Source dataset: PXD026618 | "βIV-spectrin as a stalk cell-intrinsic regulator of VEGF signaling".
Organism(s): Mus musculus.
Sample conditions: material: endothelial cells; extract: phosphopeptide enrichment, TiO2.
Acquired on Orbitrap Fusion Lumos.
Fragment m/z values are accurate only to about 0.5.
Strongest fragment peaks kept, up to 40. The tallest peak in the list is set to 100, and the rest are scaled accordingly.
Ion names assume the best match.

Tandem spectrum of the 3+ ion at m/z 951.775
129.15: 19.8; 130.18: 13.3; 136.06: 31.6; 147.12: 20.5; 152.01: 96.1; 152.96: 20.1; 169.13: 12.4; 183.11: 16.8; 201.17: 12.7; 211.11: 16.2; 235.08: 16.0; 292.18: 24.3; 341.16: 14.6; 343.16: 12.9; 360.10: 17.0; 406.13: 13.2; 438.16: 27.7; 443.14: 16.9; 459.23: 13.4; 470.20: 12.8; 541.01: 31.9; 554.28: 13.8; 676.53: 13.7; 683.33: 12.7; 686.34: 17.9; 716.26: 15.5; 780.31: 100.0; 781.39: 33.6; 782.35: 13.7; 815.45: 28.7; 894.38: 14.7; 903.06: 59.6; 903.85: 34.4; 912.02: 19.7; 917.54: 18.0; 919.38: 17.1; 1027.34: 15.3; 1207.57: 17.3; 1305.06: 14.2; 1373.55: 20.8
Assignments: no assignments
Candidate sequences: no peptide assigned